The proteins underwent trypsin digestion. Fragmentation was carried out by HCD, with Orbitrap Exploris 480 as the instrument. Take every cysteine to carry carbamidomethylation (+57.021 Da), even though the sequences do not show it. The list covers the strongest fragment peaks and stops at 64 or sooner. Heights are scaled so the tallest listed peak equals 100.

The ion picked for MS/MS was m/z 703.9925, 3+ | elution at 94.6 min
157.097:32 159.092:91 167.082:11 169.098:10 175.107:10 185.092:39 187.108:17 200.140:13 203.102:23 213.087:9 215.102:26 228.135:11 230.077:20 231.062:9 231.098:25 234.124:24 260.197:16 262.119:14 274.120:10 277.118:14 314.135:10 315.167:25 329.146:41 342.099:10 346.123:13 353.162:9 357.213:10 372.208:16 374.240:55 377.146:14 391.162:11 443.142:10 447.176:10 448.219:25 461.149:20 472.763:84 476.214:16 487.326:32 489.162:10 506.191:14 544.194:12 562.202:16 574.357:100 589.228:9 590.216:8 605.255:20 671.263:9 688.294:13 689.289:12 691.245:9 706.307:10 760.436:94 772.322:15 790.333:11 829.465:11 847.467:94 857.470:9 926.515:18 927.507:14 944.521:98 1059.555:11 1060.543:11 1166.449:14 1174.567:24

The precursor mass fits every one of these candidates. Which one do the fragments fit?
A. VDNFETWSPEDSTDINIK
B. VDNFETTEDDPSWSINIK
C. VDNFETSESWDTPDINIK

B, VDNFETTEDDPSWSINIK.

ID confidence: confident
Marked peaks: 157.097 = int PS-CO, 159.092 = imm W, 167.082 = int PS-H2O, 175.107 = int TT-CO, 185.092 = int PS, 187.108 = a2, 200.140 = int IN-CO, 203.102 = int TT, 213.087 = int DP, 215.102 = b2, 228.135 = int IN, 230.077 = int DN, 231.062 = int DD, 231.098 = int ET, 234.124 = int NF-CO, 260.197 = y2, 262.119 = int NF, 274.120 = int SW, 277.118 = int FE, 315.167 = int SIN, 329.146 = b3, 346.123 = int TED, 357.213 = y3-NH3, 372.208 = y6-NH3^2+, 374.240 = y3, 377.146 = int DNF, 391.162 = int NFE, 447.176 = int TTED, 448.219 = a4, 461.149 = int TEDD, 472.763 = y8^2+, 476.214 = b4, 487.326 = y4, 506.191 = int DNFE, 574.357 = y5, 605.255 = b5, 688.294 = b6-H2O, 706.307 = b6, 760.436 = y6, 790.333 = b7-NH3, 829.465 = y7-H2O, 847.467 = y7, 926.515 = y8-H2O, 944.521 = y8, 1059.555 = y9, 1166.449 = b10, 1174.567 = y10